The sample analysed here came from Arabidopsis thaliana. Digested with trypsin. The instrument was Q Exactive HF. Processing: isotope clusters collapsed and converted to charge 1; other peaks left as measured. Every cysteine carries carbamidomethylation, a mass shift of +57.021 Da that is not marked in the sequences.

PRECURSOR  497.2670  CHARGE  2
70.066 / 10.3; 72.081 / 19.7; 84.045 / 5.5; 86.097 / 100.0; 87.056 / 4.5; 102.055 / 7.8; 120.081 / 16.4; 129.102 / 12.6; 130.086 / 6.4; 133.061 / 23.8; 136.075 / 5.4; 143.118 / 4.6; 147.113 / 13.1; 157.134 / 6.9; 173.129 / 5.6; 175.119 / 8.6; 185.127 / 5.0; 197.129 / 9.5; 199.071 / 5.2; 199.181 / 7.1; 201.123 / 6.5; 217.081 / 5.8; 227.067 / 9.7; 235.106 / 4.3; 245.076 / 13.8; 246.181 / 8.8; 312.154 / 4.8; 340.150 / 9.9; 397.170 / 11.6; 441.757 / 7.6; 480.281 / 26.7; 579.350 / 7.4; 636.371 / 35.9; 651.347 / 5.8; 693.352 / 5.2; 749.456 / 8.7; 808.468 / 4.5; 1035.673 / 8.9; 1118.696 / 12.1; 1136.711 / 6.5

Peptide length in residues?
It contains 9 residues.

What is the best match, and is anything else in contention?
EDLGVSFVK
Match confidence: high

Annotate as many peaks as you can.
86.10 imm(L/I), 636.37 y6, 480.28 y4, 72.08 imm(V), 120.08 imm(F), 245.08 b2, 147.11 y1, 129.10 y1-H2O, 397.17 b4-H2O, 340.15 b3-H2O, 227.07 b2-H2O, 246.18 y2, 749.46 y7, 102.06 a1, 579.35 y5, 130.09 y1-NH3, 217.08 a2, 84.05 imm(E-H2O), 235.11 int. SF